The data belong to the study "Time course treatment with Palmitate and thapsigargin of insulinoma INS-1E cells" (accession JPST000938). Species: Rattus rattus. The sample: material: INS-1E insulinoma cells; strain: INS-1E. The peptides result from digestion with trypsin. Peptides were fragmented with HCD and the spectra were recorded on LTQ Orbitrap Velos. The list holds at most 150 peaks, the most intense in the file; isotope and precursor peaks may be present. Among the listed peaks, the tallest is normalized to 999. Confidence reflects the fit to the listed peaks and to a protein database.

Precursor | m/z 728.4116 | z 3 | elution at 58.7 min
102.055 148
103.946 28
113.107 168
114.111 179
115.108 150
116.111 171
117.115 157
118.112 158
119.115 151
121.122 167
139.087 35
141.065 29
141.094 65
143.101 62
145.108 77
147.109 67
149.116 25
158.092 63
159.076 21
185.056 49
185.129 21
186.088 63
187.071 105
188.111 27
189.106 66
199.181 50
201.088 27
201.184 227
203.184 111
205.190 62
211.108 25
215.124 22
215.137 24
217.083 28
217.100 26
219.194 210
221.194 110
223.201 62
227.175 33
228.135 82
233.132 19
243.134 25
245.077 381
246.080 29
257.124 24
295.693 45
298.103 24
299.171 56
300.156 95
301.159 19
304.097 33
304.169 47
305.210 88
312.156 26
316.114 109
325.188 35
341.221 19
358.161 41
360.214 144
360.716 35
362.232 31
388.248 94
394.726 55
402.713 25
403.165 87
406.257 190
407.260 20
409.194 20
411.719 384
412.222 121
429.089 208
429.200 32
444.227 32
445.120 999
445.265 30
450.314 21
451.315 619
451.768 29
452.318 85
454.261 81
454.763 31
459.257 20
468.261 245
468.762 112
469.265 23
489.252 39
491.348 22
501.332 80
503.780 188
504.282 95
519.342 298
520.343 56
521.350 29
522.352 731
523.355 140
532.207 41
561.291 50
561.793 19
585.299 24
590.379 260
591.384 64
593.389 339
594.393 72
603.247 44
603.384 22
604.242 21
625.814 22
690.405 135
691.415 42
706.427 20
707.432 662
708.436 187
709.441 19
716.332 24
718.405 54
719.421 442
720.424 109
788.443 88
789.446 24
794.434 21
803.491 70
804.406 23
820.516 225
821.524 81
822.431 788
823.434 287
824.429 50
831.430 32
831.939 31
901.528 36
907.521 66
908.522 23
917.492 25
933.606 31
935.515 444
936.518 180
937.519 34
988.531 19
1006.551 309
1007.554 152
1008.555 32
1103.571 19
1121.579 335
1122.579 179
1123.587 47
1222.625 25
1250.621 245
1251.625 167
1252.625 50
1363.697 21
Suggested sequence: (+304.21)-TIAECLADELINAAK(+304.21)
P(correct): 99%
Error: +0.0 ppm; From protein: Small ribosomal subunit protein uS7 (Rps5, F7FP79); Precursor neutral mass: 2182.213 Da
What each peak is:
102.055: imm(E)
113.107: tag reporter
114.111: tag reporter
115.108: tag reporter
116.111: tag reporter
117.115: tag reporter
118.112: tag reporter
119.115: tag reporter
121.122: tag reporter
158.092: NA-28 internal
159.076: AD-28 internal
185.129: IA internal
186.088: NA internal
187.071: AD internal
189.106: CL-28 internal
199.181: LI-28 internal
201.088: AE internal
215.137: EL-28 internal
217.083: DE-28 internal
217.100: CL internal
227.175: LI internal
228.135: IN internal
243.134: EL internal
245.077: DE internal
246.080: DE internal+i
257.124: NAA internal
298.103: ADE-18 internal
299.171: INA internal
300.156: LAD internal
301.159: LAD internal+i
304.097: AEC internal
305.210: cleaved tag
316.114: ADE internal
341.221: LIN internal
358.161: DEL internal
403.165: CLAD internal
406.257: b1
407.260: b1+i
429.200: LADE internal
451.315: y1
452.318: y1+i
491.348: a2
501.332: b2-18
519.342: b2
520.343: b2+i
521.350: b2+2i
522.352: y2
523.355: y2+i
590.379: b3
591.384: b3+i
593.389: y3
594.393: y3+i
690.405: y4-17
691.415: y4-17+i
707.432: y4
708.436: y4+i
709.441: y4+2i
719.421: b4
720.424: b4+i
794.434: a5
803.491: y5-17
820.516: y5
821.524: y5+i
822.431: b5
823.434: b5+i
824.429: b5+2i
907.521: a6
908.522: a6+i
933.606: y6
935.515: b6
936.518: b6+i
937.519: b6+2i
988.531: b7-18
1006.551: b7
1007.554: b7+i
1008.555: b7+2i
1103.571: b8-18
1121.579: b8
1122.579: b8+i
1123.587: b8+2i
1222.625: a9
1250.621: b9
1251.625: b9+i
1252.625: b9+2i
1363.697: b10